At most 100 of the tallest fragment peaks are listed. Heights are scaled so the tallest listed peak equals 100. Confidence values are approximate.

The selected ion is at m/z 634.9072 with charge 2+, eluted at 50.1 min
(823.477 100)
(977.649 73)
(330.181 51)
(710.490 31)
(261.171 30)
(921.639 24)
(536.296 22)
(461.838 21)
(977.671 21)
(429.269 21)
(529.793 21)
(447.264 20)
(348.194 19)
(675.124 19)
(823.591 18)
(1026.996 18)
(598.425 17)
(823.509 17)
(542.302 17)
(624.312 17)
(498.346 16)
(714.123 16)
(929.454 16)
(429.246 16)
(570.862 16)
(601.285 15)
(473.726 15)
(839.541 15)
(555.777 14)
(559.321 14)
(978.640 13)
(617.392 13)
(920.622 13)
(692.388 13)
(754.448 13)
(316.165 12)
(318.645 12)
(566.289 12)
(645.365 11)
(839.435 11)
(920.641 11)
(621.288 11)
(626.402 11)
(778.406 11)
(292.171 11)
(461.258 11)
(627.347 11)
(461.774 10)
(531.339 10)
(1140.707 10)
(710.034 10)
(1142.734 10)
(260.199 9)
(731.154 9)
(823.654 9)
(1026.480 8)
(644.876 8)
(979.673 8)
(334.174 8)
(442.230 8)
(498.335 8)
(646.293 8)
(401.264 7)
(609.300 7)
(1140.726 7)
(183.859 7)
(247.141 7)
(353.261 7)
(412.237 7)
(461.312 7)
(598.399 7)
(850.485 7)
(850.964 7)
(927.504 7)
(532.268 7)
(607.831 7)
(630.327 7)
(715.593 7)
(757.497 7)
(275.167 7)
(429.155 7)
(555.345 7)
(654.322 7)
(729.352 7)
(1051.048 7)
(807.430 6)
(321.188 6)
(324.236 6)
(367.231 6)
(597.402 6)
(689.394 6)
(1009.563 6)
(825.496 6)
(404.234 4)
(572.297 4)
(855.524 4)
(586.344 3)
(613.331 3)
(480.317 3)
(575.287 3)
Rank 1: KYGPIIVPIIR (prob. 99%)
Precursor error: -1.4 ppm
Cleavages seen: 7 of 10
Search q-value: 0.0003
Species: Bos taurus
Neutral mass: 1267.800 Da
Order not shown by the fragments: P8-R11
Assignments: [(292.171, "b2"), (321.188, "a3"), (498.335, "y4"), (542.302, "b5-NH3"), (559.321, "b5"), (570.862, "y10(2+)"), (597.402, "y5"), (626.402, "precursor-NH3(2+)"), (710.490, "y6"), (754.448, "b7-NH3"), (823.591, "y7"), (920.622, "y8"), (977.649, "y9"), (1140.707, "y10")]

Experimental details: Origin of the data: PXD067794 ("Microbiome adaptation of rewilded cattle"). Sample species: Bos taurus. Peptides were generated by digestion with trypsin. Spectra from timsTOF Pro.